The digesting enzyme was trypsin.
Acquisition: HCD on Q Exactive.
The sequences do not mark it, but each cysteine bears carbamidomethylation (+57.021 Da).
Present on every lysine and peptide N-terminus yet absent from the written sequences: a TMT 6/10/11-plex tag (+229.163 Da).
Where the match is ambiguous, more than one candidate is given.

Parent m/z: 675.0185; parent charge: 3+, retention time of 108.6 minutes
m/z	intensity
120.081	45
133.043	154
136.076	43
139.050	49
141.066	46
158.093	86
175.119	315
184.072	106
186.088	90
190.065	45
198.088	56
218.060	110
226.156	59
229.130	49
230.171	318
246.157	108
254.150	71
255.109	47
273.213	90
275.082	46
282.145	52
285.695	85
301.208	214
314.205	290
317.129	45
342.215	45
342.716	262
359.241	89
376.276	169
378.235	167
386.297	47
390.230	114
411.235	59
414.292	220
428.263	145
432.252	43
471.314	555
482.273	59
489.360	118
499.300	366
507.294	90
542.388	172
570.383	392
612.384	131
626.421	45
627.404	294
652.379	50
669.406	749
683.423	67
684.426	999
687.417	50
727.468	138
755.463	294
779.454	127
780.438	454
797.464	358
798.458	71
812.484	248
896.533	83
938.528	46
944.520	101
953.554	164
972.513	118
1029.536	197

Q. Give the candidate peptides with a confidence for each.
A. ALGVGGAGCGVQGLAS[Phospho]LAR (prob. 0.99)

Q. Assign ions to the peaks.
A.
mz,ion
133.043,imm. C(cam)
158.093,y(1)-NH3
175.119,y(1)
186.088,internal QG
190.065,internal GC-CO
218.060,internal GC
229.130,y(2)-NH3
230.171,intact tag
246.157,y(2)
255.109,y(4)-NH3++
273.213,a(1)
275.082,internal GCG
301.208,b(1)
317.129,internal CGV
342.215,y(3)-NH3
359.241,y(3)
386.297,a(2)
414.292,b(2)
428.263,y(4)-H3PO4
471.314,b(3)
499.300,y(5)-H3PO4
542.388,a(4)
570.383,b(4)
612.384,y(6)-H3PO4
627.404,b(5)
669.406,y(7)-H3PO4
684.426,b(6)
727.468,a(7)
755.463,b(7)
797.464,y(8)-H3PO4
812.484,b(8)
896.533,y(9)-H3PO4
944.520,a(9)
953.554,y(10)-H3PO4
972.513,b(9)
1029.536,b(10)

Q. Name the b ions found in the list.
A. b1, b2, b3, b4, b5, b6, b7, b8, b9 and b10.

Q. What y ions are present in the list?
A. y1, y2 and y3.

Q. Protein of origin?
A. F-box only protein 41 (Fbxo41, Q6NS60), residues 745 to 763.

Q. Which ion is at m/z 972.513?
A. That peak, m/z 972.513, is b(9): the first 9 residues (ALGVGGAGC), charge 1+.